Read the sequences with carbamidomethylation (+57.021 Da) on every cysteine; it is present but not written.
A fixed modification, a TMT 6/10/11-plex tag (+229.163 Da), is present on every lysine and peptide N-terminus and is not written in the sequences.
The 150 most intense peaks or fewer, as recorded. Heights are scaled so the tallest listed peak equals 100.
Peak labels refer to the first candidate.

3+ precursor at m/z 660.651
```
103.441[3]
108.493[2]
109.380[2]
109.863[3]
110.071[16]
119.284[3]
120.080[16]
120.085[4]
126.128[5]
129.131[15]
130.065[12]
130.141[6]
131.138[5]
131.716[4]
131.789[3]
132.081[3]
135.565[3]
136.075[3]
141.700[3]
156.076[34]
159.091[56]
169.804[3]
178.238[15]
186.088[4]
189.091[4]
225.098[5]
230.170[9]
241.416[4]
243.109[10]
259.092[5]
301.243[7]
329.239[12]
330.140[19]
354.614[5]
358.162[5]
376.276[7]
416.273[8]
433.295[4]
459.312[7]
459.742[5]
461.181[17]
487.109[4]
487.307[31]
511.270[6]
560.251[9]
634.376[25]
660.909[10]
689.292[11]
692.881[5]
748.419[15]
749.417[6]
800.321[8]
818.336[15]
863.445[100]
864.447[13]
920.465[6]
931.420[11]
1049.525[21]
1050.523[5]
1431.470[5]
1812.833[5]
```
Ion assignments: 156.076 -> y1, 243.109 -> y2, 330.140 -> y3, 461.181 -> y4, 560.251 -> y5, 689.292 -> y6, 818.336 -> y7, 931.420 -> y8, 329.239 -> b1, 416.273 -> b2, 487.307 -> b3, 634.376 -> b4, 748.419 -> b5, 863.445 -> b6, 1049.525 -> b7, 225.098 -> y2-H2O, 800.321 -> y7-H2O, 301.243 -> a1, 459.312 -> a3, 259.092 -> EE internal, 358.162 -> EEV internal, 110.071 -> immonium H, 120.080 -> immonium F, 159.091 -> immonium W, 230.170 -> whole tag, 126.128 -> reporter ion, 129.131 -> reporter ion, 130.141 -> reporter ion, 131.138 -> reporter ion, 749.417 -> b5 iso1, 864.447 -> b6 iso1, 1050.523 -> b7 iso1
Interpretation: VSAFNDWIEEVMSSH - near certain
PTMs: only the fixed ones
Theoretical neutral mass: 1978.9298 Da
Intensity explained: 79%
Bonds covered: 14 of 14
Measured neutral mass: 1978.931 Da

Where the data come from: The sample comes from Felis catus. Sample details: material: kidney medulla. For digestion, trypsin was used. The mass spectrometer was Orbitrap Fusion Lumos.